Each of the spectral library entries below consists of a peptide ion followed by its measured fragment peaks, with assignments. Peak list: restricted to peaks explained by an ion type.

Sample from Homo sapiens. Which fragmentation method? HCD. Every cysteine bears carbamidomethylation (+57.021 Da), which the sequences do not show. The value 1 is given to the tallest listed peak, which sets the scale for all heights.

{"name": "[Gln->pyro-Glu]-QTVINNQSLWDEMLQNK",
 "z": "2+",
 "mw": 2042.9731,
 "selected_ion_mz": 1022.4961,
 "peaks": [[1063.489, 1.00, "y8+"], [1263.598, 0.90, "y10+"], [877.414, 0.70, "y7+"], [502.298, 0.64, "y4+"], [261.156, 0.59, "y2+"], [781.381, 0.51, "b7+"], [653.327, 0.31, "b6+"], [425.238, 0.28, "b4+"], [633.341, 0.24, "y5+"], [397.246, 0.21, "a4+"], [389.217, 0.18, "y3+"], [147.112, 0.18, "y1+"], [129.102, 0.17, "y1-H2O+"], [228.133, 0.17, "int(IN)"], [372.185, 0.16, "y3-NH3+"], [342.175, 0.16, "int(INN)"], [294.142, 0.15, "b3-H2O+"]]}
Match confidence: 0.90

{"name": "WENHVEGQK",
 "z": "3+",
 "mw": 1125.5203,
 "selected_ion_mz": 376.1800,
 "peaks": [[129.103, 1.00, "y1-H2O+"], [110.072, 0.79, "Imm-H"], [461.236, 0.53, "y4+"], [332.194, 0.48, "y3+"], [147.113, 0.46, "y1+"], [560.305, 0.44, "y5+"], [130.087, 0.43, "y1-NH3+"], [159.092, 0.38, "Imm-W"], [443.225, 0.32, "y4-H2O+"], [461.723, 0.25, "y8-H2O++"], [370.506, 0.21, "p-NH3+++"], [258.145, 0.18, "y2-NH3+"], [349.186, 0.15, "y6++"], [470.727, 0.12, "y8++"], [406.208, 0.11, "y7++"], [550.208, 0.11, "b4-NH3+"], [275.606, 0.10, "b4-NH3++"]]}
Match confidence: 0.90